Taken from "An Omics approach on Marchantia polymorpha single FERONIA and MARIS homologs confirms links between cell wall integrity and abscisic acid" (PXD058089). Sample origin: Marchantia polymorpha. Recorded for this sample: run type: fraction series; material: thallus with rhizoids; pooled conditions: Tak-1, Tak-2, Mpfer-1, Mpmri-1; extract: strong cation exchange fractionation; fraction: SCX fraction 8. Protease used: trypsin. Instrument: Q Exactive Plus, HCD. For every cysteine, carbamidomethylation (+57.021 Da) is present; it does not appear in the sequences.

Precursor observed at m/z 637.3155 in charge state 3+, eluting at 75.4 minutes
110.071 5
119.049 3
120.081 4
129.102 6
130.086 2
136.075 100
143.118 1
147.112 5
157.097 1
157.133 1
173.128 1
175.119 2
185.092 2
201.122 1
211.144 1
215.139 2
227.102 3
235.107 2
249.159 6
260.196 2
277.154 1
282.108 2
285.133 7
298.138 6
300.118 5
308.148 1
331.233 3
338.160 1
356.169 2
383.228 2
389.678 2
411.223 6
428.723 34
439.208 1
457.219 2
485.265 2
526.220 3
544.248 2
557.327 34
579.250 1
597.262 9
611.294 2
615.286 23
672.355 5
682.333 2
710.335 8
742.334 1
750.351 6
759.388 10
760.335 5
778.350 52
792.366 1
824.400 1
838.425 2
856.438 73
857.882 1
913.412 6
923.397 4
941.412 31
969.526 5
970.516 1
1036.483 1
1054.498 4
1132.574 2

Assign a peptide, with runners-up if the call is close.
HFATSAYYLPSDPEALK
Match confidence: 0.99
Next best: none

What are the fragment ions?
110.07: imm(H), 120.08: imm(F), 129.10: y1-H2O, 130.09: y1-NH3, 136.08: imm(Y), 147.11: y1, 157.10: int PS-CO, 185.09: int PS, 211.14: int LP, 227.10: int PE, 235.11: int AY, 249.16: int YL-CO, 260.20: y2, 277.15: int YL, 282.11: int PSD-H2O, 285.13: b2, 298.14: int PEA, 300.12: int PSD, 308.15: b6++, 331.23: y3, 338.16: b3-H2O, 356.17: b3, 389.68: b7++, 411.22: int PEAL, 428.72: y8++, 439.21: b4-H2O, 457.22: b4, 485.27: y9++, 544.25: b5, 557.33: y5, 615.29: b6, 672.36: y6, 750.35: a7, 759.39: y7, 760.34: b7-H2O, 778.35: b7, 838.43: y8-H2O, 856.44: y8, 913.41: a8, 923.40: b8-H2O, 941.41: b8, 969.53: y9, 1036.48: b9-H2O, 1054.50: b9

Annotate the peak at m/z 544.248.
You are looking at b5 at m/z 544.248, which corresponds to the first 5 residues (HFATS), charge 1+.

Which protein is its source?
Peptidase C1A papain C-terminal domain-containing protein (AXG93_4846s1140, A0A176VDW2), residues 248 to 264; it is shared, with other genes numbering 1.

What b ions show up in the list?
b2, b3, b4, b5, b6, b7, b8 and b9.

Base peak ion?
Peak at m/z 136.075, assigned imm(Y): the immonium ion of tyrosine.